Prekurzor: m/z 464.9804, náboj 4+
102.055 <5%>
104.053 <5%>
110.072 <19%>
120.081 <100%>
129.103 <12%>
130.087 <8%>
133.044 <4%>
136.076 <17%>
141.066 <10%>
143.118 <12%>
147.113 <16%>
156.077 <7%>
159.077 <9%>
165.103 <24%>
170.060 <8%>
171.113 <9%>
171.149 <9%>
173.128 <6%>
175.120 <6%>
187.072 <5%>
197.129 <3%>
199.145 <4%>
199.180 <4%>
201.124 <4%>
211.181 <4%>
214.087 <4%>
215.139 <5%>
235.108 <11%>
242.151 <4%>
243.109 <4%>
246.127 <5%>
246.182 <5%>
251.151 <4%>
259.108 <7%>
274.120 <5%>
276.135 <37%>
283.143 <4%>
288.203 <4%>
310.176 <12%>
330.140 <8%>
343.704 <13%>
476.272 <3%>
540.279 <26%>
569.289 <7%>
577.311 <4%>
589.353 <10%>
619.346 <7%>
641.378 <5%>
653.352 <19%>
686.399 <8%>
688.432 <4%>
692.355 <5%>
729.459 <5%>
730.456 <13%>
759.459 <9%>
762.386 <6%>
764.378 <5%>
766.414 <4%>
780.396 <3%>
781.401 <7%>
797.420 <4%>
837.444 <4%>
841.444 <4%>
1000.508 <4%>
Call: ADFC[Carbamidomethyl]IIHYAGK[Carbamidomethyl]VDYK 70%; alternatively none of these 30%
Observed mass: 1855.892 Da
Assignments: immonium F at 120.081; immonium H at 110.072; immonium Y at 136.076; y1 at 147.113; y2 at 310.176; y1-H2O at 129.103; a2 at 159.077; y1-NH3 at 130.087; y9²⁺ at 569.289; y12²⁺ at 762.386; y5-NH3 at 692.355; b2 at 187.072; y8 at 1000.508; y7 at 837.444; y6 at 766.414; immonium C(cam) at 133.044

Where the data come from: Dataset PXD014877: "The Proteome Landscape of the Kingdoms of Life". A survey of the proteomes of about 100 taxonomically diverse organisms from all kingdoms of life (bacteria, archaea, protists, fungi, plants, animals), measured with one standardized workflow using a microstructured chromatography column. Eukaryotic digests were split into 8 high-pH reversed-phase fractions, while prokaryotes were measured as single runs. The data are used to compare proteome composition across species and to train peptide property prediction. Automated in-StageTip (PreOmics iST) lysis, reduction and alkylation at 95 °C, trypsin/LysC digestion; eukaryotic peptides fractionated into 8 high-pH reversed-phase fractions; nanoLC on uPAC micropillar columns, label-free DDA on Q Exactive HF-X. Conditions of this sample: organism: Gallus gallus; fraction: high-pH fraction 7. Proteolytic enzyme: trypsin. Note that fragmentation was by HCD.